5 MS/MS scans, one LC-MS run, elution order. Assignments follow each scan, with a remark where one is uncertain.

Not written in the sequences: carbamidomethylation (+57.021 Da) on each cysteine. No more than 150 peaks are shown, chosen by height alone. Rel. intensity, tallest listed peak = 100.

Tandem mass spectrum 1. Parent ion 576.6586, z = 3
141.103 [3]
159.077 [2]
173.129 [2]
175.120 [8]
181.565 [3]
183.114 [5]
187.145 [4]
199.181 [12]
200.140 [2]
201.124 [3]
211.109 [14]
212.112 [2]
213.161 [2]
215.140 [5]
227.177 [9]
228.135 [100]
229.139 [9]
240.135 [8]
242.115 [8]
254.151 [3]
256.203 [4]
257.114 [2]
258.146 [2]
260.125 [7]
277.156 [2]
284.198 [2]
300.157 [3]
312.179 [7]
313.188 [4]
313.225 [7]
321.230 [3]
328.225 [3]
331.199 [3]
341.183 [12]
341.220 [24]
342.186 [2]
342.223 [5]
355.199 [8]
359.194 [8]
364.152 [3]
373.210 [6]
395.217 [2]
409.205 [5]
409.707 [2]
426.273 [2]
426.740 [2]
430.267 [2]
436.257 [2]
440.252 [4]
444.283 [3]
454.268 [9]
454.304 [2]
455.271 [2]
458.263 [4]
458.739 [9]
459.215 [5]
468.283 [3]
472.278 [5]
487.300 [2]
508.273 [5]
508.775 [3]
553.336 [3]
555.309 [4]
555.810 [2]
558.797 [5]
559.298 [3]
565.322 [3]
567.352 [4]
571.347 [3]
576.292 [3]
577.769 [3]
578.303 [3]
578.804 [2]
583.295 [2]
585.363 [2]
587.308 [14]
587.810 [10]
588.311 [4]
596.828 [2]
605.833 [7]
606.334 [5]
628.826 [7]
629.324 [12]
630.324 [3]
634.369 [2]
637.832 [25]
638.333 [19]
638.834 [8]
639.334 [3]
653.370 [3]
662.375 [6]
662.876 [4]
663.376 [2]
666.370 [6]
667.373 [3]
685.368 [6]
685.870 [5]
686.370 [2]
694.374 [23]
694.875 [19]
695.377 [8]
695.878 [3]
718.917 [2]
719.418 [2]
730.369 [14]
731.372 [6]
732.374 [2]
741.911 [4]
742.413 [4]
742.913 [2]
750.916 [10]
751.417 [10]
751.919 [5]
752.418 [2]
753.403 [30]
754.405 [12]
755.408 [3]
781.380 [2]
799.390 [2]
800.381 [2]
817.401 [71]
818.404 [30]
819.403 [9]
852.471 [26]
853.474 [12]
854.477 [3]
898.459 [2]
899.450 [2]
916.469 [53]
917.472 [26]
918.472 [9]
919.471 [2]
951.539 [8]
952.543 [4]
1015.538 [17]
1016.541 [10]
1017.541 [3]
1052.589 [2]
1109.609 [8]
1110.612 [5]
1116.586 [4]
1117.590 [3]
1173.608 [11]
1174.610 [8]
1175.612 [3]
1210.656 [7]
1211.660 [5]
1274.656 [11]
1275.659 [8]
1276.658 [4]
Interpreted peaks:
175.120	y(1) +R
312.179	y(2) +H
459.215	y(3) +M[Oxidation]
629.324	y(4) +K[Acetyl]
730.369	y(5) +T
817.401	y(6) +S
409.205	y(6)(2+)
916.469	y(7) +V
458.739	y(7)(2+)
1015.538	y(8) +V
508.273	y(8)(2+)
1116.586	y(9) +T
558.797	y(9)(2+)
1173.608	y(10) +G
587.308	y(10)(2+)
1274.656	y(11) +T
637.832	y(11)(2+)
694.374	y(12)(2+) +L
750.916	y(13)(2+) +I
228.135	b(2) +GK[Acetyl]
341.220	b(3) +I
454.304	b(4) +L
395.217	y(3)-CH4SO
565.322	y(4)-CH4SO
666.370	y(5)-CH4SO
753.403	y(6)-CH4SO
799.390	y(6)-H2O
800.381	y(6)-NH3
852.471	y(7)-CH4SO
898.459	y(7)-H2O
899.450	y(7)-NH3
426.740	y(7)-CH4SO(2+)
951.539	y(8)-CH4SO
1052.589	y(9)-CH4SO
1109.609	y(10)-CH4SO
555.309	y(10)-CH4SO(2+)
578.303	y(10)-H2O(2+)
1210.656	y(11)-CH4SO
605.833	y(11)-CH4SO(2+)
628.826	y(11)-H2O(2+)
662.375	y(12)-CH4SO(2+)
685.368	y(12)-H2O(2+)
718.917	y(13)-CH4SO(2+)
741.911	y(13)-H2O(2+)
211.109	b(2)-NH3
200.140	a(2)
313.225	a(3)
159.077	internal TG
173.129	internal TV-CO
183.114	internal TV-H2O
187.145	internal LT-CO
199.181	internal IL-CO
201.124	internal TV
215.140	internal LT
227.177	internal IL
240.135	internal GTV-H2O
242.115	internal TGT-H2O
256.203	internal K[Acetyl]I-CO
258.146	internal GTV
260.125	internal TGT
284.198	internal K[Acetyl]I
328.225	internal ILT
341.183	internal STK[Acetyl]-H2O
359.194	internal STK[Acetyl]
373.210	internal LTGT
458.263	internal VSTK[Acetyl]
212.112	b(2)-NH3+i
229.139	b(2)+i
342.186	internal STK[Acetyl]-H2O+i
342.223	b(3)+i
409.707	y(6)(2+)+i
508.775	y(8)(2+)+i
555.810	y(10)-CH4SO(2+)+i
559.298	y(9)(2+)+i
578.804	y(10)-H2O(2+)+i
587.810	y(10)(2+)+i
588.311	y(10)(2+)+2i
606.334	y(11)-CH4SO(2+)+i
630.324	y(4)+i
638.333	y(11)(2+)+i
638.834	y(11)(2+)+2i
639.334	y(11)(2+)+3i
662.876	y(12)-CH4SO(2+)+i
663.376	y(12)-CH4SO(2+)+2i
667.373	y(5)-CH4SO+i
685.870	y(12)-H2O(2+)+i
686.370	y(12)-H2O(2+)+2i
694.875	y(12)(2+)+i
695.377	y(12)(2+)+2i
695.878	y(12)(2+)+3i
719.418	y(13)-CH4SO(2+)+i
731.372	y(5)+i
732.374	y(5)+2i
742.413	y(13)-H2O(2+)+i
742.913	y(13)-H2O(2+)+2i
751.417	y(13)(2+)+i
751.919	y(13)(2+)+2i
752.418	y(13)(2+)+3i
754.405	y(6)-CH4SO+i
755.408	y(6)-CH4SO+2i
818.404	y(6)+i
819.403	y(6)+2i
853.474	y(7)-CH4SO+i
854.477	y(7)-CH4SO+2i
917.472	y(7)+i
918.472	y(7)+2i
919.471	y(7)+3i
952.543	y(8)-CH4SO+i
1016.541	y(8)+i
1017.541	y(8)+2i
1110.612	y(10)-CH4SO+i
1117.590	y(9)+i
1174.610	y(10)+i
1175.612	y(10)+2i
1211.660	y(11)-CH4SO+i
1275.659	y(11)+i
1276.658	y(11)+2i
Rank 1: GK[Acetyl]ILTGTVVSTK[Acetyl]M[Oxidation]HR
Est. probability: 90%
Competing matches: none
Modifications: acetylation on K2, acetylation on K12 and oxidation on M13

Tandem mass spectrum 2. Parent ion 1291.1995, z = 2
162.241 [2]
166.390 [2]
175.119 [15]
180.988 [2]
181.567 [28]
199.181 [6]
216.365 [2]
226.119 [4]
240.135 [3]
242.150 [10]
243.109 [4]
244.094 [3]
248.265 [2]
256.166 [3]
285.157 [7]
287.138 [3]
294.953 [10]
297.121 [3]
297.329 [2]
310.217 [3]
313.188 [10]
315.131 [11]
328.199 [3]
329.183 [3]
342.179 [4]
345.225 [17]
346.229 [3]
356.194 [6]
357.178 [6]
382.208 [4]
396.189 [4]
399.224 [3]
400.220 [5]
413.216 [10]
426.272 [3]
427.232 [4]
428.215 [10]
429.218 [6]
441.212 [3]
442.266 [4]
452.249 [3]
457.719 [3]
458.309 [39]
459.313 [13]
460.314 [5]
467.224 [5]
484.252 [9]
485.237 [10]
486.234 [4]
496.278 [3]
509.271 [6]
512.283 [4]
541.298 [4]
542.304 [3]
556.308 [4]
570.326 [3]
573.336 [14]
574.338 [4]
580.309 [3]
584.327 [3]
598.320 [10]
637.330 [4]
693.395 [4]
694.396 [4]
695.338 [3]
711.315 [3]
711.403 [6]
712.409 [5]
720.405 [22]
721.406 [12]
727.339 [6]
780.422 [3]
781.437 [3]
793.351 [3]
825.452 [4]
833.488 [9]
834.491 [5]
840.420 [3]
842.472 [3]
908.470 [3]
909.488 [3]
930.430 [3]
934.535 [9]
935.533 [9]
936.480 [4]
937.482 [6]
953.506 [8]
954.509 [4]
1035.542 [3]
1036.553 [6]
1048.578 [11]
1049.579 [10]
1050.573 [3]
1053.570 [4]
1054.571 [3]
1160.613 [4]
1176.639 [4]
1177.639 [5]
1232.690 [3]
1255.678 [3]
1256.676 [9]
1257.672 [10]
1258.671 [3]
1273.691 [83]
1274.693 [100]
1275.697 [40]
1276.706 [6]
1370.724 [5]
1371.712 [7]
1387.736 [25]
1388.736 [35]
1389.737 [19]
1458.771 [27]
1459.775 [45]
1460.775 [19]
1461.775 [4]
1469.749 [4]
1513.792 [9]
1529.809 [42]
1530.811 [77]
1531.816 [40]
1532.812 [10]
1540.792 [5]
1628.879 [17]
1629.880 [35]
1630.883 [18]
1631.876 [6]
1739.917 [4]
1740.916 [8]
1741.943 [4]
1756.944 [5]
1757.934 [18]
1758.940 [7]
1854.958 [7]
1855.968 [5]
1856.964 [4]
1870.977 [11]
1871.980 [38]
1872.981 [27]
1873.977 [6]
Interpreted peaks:
175.119	y(1) +R
345.225	y(2) +K[Acetyl]
458.309	y(3) +I
573.336	y(4) +D
720.405	y(5) +F
833.488	y(6) +I
934.535	y(7) +T
1048.578	y(8) +N
1176.639	y(9) +Q
1273.691	y(10) +P
1387.736	y(11) +N
1458.771	y(12) +A
1529.809	y(13) +A
1628.879	y(14) +V
1756.944	y(15) +Q
1870.977	y(16) +N
399.224	b(4)
541.298	b(6) +AA
711.403	b(7) +K[Acetyl]
825.452	b(8) +N
953.506	b(9) +Q
328.199	y(2)-NH3
556.308	y(4)-NH3
1255.678	y(10)-H2O
1739.917	y(15)-NH3
452.249	b(5)-H2O
693.395	b(7)-H2O
936.480	b(9)-NH3
1035.542	b(10)-NH3
199.181	a(2)
226.119	internal PQ
242.150	internal AK[Acetyl]
243.109	internal NQ
244.094	internal GDA
285.157	internal K[Acetyl]N
313.188	internal AAK[Acetyl]
315.131	internal GDAA
329.183	internal NTI
342.179	internal NQV
356.194	internal AK[Acetyl]N
357.178	internal IGDA
413.216	internal K[Acetyl]NQ
427.232	internal AAK[Acetyl]N
428.215	internal DAAK[Acetyl]
441.212	internal PQNT
484.252	internal AK[Acetyl]NQ
512.283	internal K[Acetyl]NQV
346.229	y(2)+i
429.218	internal DAAK[Acetyl]+i
459.313	y(3)+i
460.314	y(3)+2i
542.304	b(6)+i
574.338	y(4)+i
712.409	b(7)+i
721.406	y(5)+i
834.491	y(6)+i
935.533	y(7)+i
954.509	b(9)+i
1049.579	y(8)+i
1050.573	y(8)+2i
1177.639	y(9)+i
1274.693	y(10)+i
1275.697	y(10)+2i
1276.706	y(10)+3i
1388.736	y(11)+i
1389.737	y(11)+2i
1459.775	y(12)+i
1460.775	y(12)+2i
1461.775	y(12)+3i
1530.811	y(13)+i
1531.816	y(13)+2i
1532.812	y(13)+3i
1740.916	y(15)-NH3+i
Rank 1: LIGDAAK[Acetyl]NQVAANPQNTIFDIK[Acetyl]R
Est. probability: 90%
Competing matches: none
Modifications: acetylation on K7 and acetylation on K22

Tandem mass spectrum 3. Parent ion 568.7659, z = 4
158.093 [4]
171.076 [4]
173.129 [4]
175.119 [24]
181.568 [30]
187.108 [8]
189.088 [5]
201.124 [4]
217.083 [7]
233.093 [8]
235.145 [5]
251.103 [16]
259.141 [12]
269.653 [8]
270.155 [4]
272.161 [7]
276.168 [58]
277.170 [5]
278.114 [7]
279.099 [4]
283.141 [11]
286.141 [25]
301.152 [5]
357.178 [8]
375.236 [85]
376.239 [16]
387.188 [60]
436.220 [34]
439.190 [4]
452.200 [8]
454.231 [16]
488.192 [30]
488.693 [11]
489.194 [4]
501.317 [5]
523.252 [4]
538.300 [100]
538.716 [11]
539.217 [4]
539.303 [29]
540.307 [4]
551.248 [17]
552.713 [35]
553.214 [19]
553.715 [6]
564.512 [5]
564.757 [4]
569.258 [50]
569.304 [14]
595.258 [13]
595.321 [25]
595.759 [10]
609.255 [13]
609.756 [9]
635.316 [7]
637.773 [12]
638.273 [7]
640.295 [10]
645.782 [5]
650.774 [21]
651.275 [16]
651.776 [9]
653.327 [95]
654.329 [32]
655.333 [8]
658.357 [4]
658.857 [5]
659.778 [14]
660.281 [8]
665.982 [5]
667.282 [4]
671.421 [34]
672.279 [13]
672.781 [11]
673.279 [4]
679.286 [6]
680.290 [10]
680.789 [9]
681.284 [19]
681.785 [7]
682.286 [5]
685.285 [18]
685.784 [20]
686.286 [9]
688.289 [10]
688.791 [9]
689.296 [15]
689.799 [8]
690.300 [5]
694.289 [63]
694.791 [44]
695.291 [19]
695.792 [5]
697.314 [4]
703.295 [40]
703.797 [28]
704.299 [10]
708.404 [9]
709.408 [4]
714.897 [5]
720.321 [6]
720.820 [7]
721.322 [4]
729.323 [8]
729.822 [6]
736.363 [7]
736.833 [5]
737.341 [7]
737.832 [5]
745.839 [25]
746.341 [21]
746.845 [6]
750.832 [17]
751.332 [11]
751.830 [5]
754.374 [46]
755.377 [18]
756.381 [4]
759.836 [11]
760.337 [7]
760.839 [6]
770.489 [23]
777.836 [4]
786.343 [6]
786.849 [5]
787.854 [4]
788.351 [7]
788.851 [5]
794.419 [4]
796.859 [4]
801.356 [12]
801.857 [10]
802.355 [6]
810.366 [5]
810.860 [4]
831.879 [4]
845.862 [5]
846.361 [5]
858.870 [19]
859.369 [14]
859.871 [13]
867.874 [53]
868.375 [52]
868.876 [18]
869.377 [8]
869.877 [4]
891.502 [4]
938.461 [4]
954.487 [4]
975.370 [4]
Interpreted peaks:
175.119	y(1) +R
276.168	y(2) +T
375.236	y(3) +V
538.300	y(4) +Y
269.653	y(4)(2+)
653.327	y(5) +D
754.374	y(6) +T
954.487	y(8) +SL
278.114	b(2) +YN
488.192	b(8)(2+)
552.713	b(9)(2+) +E
609.255	b(10)(2+) +L
659.778	b(11)(2+) +T
703.295	b(12)(2+) +S
759.836	b(13)(2+) +L
810.366	b(14)(2+) +T
867.874	b(15)(2+) +D
158.093	y(1)-NH3
259.141	y(2)-NH3
635.316	y(5)-H2O
736.363	y(6)-H2O
737.341	y(6)-NH3
650.774	b(11)-H2O(2+)
694.289	b(12)-H2O(2+)
750.832	b(13)-H2O(2+)
801.356	b(14)-H2O(2+)
858.870	b(15)-H2O(2+)
564.512	precursor-NH3(4+)
171.076	internal ST-H2O
173.129	internal SL-CO
189.088	internal ST
201.124	internal SL
217.083	internal TD
251.103	internal DY-CO
279.099	internal DY
270.155	y(4)(2+)+i
277.170	y(2)+i
376.239	y(3)+i
488.693	b(8)(2+)+i
489.194	b(8)(2+)+2i
539.303	y(4)+i
540.307	y(4)+2i
553.214	b(9)(2+)+i
553.715	b(9)(2+)+2i
609.756	b(10)(2+)+i
651.275	b(11)-H2O(2+)+i
651.776	b(11)-H2O(2+)+2i
654.329	y(5)+i
655.333	y(5)+2i
660.281	b(11)(2+)+i
694.791	b(12)-H2O(2+)+i
695.291	b(12)-H2O(2+)+2i
695.792	b(12)-H2O(2+)+3i
703.797	b(12)(2+)+i
704.299	b(12)(2+)+2i
751.332	b(13)-H2O(2+)+i
751.830	b(13)-H2O(2+)+2i
755.377	y(6)+i
756.381	y(6)+2i
760.337	b(13)(2+)+i
760.839	b(13)(2+)+2i
801.857	b(14)-H2O(2+)+i
802.355	b(14)-H2O(2+)+2i
859.369	b(15)-H2O(2+)+i
859.871	b(15)-H2O(2+)+2i
868.375	b(15)(2+)+i
868.876	b(15)(2+)+2i
869.377	b(15)(2+)+3i
Rank 1: YNSTKS[Phospho]VDELTSLTDYVTR
Est. probability: 35%
Competing matches: YNS[Phospho]TKSVDELTSLTDYVTR (prob. 35%); YNST[Phospho]KSVDELTSLTDYVTR (prob. 20%); Y[Phospho]NSTKSVDELTSLTDYVTR (prob. 5%)

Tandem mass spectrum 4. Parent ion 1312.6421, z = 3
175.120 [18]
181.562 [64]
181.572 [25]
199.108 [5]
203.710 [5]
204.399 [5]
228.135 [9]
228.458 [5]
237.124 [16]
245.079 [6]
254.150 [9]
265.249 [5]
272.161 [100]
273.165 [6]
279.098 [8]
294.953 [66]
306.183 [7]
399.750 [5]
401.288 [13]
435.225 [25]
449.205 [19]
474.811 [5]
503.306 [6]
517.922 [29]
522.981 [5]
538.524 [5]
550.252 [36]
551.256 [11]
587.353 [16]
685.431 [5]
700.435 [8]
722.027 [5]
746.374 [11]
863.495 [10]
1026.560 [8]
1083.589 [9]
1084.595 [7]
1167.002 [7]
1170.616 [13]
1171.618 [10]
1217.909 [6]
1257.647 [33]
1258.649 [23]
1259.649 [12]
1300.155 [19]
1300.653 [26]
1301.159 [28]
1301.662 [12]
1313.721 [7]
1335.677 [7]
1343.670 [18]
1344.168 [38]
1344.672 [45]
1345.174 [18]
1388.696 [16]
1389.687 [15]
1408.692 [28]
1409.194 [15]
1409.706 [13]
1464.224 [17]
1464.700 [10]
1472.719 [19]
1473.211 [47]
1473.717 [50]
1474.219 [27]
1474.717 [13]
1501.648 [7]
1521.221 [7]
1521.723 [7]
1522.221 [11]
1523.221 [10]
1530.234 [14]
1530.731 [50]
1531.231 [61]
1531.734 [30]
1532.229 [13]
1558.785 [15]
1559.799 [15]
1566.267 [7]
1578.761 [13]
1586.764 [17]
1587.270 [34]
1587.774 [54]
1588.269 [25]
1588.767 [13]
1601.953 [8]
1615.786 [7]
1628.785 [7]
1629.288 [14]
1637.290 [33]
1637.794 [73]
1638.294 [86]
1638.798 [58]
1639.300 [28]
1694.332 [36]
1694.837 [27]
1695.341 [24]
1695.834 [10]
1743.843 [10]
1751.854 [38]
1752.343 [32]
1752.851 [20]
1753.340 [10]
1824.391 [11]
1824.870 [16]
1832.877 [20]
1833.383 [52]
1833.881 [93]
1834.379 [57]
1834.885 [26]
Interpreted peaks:
175.120	y(1) +R
401.288	y(3) +IL
587.353	y(5) +GE
700.435	y(6) +L
863.495	y(7) +Y
1026.560	y(8) +Y
1083.589	y(9) +G
1170.616	y(10) +S
1257.647	y(11) +S
1388.696	y(12) +M
1558.785	y(13) +K[Acetyl]
1300.155	y(22)(2+)
1343.670	y(23)(2+) +S
1472.719	y(25)(2+) +EE
1530.234	y(26)(2+) +D
1586.764	y(27)(2+) +I
1637.290	y(28)(2+) +T
1832.877	y(31)(2+) +YDI
272.161	b(2) +TK[Acetyl]
435.225	b(3) +Y
550.252	b(4) +D
1824.870	b(31)(2+)
1464.224	y(25)-NH3(2+)
1521.221	y(26)-H2O(2+)
1628.785	y(28)-NH3(2+)
1824.391	y(31)-NH3(2+)
254.150	b(2)-H2O
746.374	b(6)-H2O
245.079	internal DE
279.098	internal YD
449.205	internal K[Acetyl]YD
273.165	b(2)+i
551.256	b(4)+i
1084.595	y(9)+i
1171.618	y(10)+i
1258.649	y(11)+i
1259.649	y(11)+2i
1300.653	y(22)(2+)+i
1301.159	y(22)(2+)+2i
1301.662	y(22)(2+)+3i
1344.168	y(23)(2+)+i
1344.672	y(23)(2+)+2i
1345.174	y(23)(2+)+3i
1473.211	y(25)(2+)+i
1473.717	y(25)(2+)+2i
1474.219	y(25)(2+)+3i
1521.723	y(26)-H2O(2+)+i
1522.221	y(26)-H2O(2+)+2i
1559.799	y(13)+i
1587.270	y(27)(2+)+i
1587.774	y(27)(2+)+2i
1588.269	y(27)(2+)+3i
1629.288	y(28)-NH3(2+)+i
1637.794	y(28)(2+)+i
1638.294	y(28)(2+)+2i
1638.798	y(28)(2+)+3i
1833.383	y(31)(2+)+i
1833.881	y(31)(2+)+2i
1834.379	y(31)(2+)+3i
Rank 1: TK[Acetyl]YDITIDEESPRPGQQTFEK[Acetyl]MSSGYYLGEILR
Est. probability: 90%
Competing matches: none
Modifications: acetylation on K2 and acetylation on K21

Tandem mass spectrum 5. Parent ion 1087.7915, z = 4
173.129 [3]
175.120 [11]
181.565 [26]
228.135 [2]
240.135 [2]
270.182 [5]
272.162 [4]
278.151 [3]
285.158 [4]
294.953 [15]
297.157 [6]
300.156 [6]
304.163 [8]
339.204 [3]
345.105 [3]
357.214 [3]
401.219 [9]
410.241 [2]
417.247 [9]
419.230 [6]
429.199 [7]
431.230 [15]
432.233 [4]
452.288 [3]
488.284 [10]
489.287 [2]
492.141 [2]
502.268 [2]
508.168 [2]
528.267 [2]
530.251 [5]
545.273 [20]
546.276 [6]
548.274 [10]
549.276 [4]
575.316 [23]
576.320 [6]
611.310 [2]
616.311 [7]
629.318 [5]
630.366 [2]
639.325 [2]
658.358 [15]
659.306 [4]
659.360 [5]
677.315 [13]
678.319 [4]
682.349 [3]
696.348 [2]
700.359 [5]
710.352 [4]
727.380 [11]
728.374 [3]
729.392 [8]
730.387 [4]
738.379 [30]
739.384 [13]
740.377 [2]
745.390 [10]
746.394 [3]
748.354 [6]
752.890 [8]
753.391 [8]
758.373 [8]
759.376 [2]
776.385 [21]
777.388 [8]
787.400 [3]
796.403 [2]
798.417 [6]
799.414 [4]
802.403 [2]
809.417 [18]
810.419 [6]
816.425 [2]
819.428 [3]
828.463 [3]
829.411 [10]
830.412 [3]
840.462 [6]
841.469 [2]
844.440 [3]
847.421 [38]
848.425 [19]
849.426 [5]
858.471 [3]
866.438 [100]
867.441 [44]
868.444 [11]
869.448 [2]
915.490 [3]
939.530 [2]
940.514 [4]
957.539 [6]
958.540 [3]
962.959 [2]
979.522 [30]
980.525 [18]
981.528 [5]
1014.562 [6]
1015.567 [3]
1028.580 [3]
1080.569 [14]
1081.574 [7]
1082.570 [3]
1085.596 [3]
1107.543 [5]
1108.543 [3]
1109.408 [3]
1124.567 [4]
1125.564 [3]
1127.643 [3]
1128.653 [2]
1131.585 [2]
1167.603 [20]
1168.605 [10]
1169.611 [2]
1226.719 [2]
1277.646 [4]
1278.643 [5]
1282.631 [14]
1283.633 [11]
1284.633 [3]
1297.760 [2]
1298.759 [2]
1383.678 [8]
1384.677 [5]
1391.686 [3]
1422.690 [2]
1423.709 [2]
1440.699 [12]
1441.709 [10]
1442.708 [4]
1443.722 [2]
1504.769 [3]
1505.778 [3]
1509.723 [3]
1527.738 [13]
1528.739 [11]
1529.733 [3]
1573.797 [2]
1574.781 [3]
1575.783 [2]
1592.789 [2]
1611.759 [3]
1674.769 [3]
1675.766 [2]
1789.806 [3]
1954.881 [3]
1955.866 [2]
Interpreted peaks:
175.120	y(1) +R
304.163	y(2) +E
417.247	y(3) +L
488.284	y(4) +A
575.316	y(5) +S
738.379	y(6) +Y
809.417	y(7) +A
866.438	y(8) +G
979.522	y(9) +I
1080.569	y(10) +T
1167.603	y(11) +S
1282.631	y(12) +D
1383.678	y(13) +T
1440.699	y(14) +G
1527.738	y(15) +S
1674.769	y(16) +M[Oxidation]
1789.806	y(17) +D
1422.690	y(28)(2+)
419.230	b(3) +FTK[Acetyl]
548.274	b(4) +E
677.315	b(5) +E
776.385	b(6) +V
847.421	b(7) +A
1107.543	b(9) +PY
1277.646	b(10) +K[Acetyl]
639.325	b(10)(2+)
1391.686	b(11) +N
696.348	b(11)(2+)
1504.769	b(12) +L
752.890	b(12)(2+)
502.268	b(12)(3+)
796.403	b(13)(2+) +S
1509.723	y(15)-H2O
401.219	b(3)-H2O
659.306	b(5)-H2O
758.373	b(6)-H2O
829.411	b(7)-H2O
545.273	b(9)-H2O(2+)
1573.797	b(13)-H2O
1574.781	b(13)-NH3
787.400	b(13)-H2O(2+)
844.440	b(14)-NH3(2+)
819.428	a(7)
228.135	internal NL
270.182	internal IVG
272.162	internal TK[Acetyl]
285.158	internal K[Acetyl]N
300.156	internal K[Acetyl]E
345.105	internal DND
357.214	internal SIVG
429.199	internal K[Acetyl]EE
431.230	internal PYK[Acetyl]
492.141	internal DNDM[Oxidation]
528.267	internal K[Acetyl]EEV
530.251	internal TK[Acetyl]EE
658.358	internal PYK[Acetyl]NL
745.390	internal PYK[Acetyl]NLS
432.233	internal PYK[Acetyl]+i
489.287	y(4)+i
549.276	b(4)+i
576.320	y(5)+i
659.360	internal PYK[Acetyl]NL+i
678.319	b(5)+i
739.384	y(6)+i
746.394	internal PYK[Acetyl]NLS+i
753.391	b(12)(2+)+i
759.376	b(6)-H2O+i
777.388	b(6)+i
810.419	y(7)+i
830.412	b(7)-H2O+i
848.425	b(7)+i
849.426	b(7)+2i
867.441	y(8)+i
868.444	y(8)+2i
869.448	y(8)+3i
980.525	y(9)+i
981.528	y(9)+2i
1081.574	y(10)+i
1082.570	y(10)+2i
1108.543	b(9)+i
1168.605	y(11)+i
1169.611	y(11)+2i
1278.643	b(10)+i
1283.633	y(12)+i
1284.633	y(12)+2i
1384.677	y(13)+i
1441.709	y(14)+i
1442.708	y(14)+2i
1443.722	y(14)+3i
1505.778	b(12)+i
1528.739	y(15)+i
1529.733	y(15)+2i
1575.783	b(13)-NH3+i
1675.766	y(16)+i
Rank 1: FTK[Acetyl]EEVAPYK[Acetyl]NLSIVGLVGSIDNDM[Oxidation]SGTDSTIGAYSALER
Est. probability: 90%
Competing matches: none
Modifications: acetylation on K3, acetylation on K10 and oxidation on M25

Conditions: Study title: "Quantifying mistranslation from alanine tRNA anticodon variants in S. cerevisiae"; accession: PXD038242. Taxon: Saccharomyces cerevisiae. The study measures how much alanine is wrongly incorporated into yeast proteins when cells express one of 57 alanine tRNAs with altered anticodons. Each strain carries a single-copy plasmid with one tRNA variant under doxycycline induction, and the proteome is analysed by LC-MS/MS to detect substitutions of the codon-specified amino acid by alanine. Sample details: material: cells; medium: medium lacking leucine and uracil. The peptides result from digestion with trypsin. Instrument = Orbitrap Eclipse; fragmentation = HCD.